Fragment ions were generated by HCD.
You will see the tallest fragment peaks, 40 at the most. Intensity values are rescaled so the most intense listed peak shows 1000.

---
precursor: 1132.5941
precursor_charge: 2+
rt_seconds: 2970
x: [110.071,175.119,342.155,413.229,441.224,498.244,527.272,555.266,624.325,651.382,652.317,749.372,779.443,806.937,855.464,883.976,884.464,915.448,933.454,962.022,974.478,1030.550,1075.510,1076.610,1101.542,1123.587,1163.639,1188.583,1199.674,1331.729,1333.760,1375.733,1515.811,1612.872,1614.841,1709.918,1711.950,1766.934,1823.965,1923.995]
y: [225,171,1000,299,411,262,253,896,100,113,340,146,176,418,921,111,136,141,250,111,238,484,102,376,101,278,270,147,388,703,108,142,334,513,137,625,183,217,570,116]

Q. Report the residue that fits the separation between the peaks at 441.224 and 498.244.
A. Gap: 57.020 | Match: glycine (G) | Residue mass: 57.021

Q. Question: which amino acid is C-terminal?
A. Arginine, written R.

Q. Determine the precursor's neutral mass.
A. First m/z − 1.00728, then × 2: 2263.174 Da.

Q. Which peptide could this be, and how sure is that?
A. FGHVGGPPPSPASPSIQYSILR
Estimated confidence: 0.99
Other contenders: n/a

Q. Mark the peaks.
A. 110.071 (imm. H); 175.119 (y1+); 342.155 (b3+); 413.229 (a4+); 441.224 (b4+); 498.244 (b5+); 527.272 (a6+); 555.266 (b6+); 624.325 (a7+); 651.382 (y5+); 652.317 (b7+); 749.372 (b8+); 779.443 (y6+); 806.937 (y15++); 855.464 (y16++); 883.976 (y17++); 915.448 (b10-H2O+); 933.454 (b10+); 962.022 (y19++); 1030.550 (y20++); 1076.610 (y9+); 1101.542 (b12+); 1123.587 (p-H2O++); 1163.639 (y10+); 1188.583 (b13+); 1331.729 (y12+); 1515.811 (y14+); 1612.872 (y15+); 1709.918 (y16+); 1766.934 (y17+); 1823.965 (y18+)